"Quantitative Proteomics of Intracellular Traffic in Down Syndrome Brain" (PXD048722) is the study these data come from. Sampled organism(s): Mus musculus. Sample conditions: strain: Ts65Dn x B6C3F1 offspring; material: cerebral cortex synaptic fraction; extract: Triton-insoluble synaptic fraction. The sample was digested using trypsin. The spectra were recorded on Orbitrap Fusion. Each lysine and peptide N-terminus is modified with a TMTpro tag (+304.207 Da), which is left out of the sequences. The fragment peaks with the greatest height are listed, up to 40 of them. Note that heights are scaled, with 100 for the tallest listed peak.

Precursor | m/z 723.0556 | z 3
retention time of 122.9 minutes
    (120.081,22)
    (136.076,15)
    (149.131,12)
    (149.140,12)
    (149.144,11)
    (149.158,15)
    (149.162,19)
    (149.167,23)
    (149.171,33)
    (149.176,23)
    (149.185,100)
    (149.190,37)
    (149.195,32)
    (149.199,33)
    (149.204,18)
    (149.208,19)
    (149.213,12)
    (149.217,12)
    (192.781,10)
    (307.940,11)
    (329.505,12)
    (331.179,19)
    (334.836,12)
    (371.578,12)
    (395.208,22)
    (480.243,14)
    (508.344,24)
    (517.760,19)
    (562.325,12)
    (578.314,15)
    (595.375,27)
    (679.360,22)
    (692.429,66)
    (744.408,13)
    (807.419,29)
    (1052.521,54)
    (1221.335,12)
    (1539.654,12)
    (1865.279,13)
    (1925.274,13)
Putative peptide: DTGTQTSGLFYPSGK (confidence 0.99)
PTMs: only the fixed ones; Molecular formula: C84[13C]14H153N19[15N]4O31; Monoisotopic mass: 2166.1454 Da; Mass error: -0.2 ppm; Matched intensity: 31%; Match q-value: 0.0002; Species: Mus musculus; Precursor neutral mass: 2166.145 Da
Ions assigned: 692.43 [y4]; 1052.52 [b8]; 807.42 [b5]; 595.38 [y3]; 508.34 [y2]; 679.36 [b4]; 120.08 [Imm-F]; 136.08 [Imm-Y]; 578.31 [b3]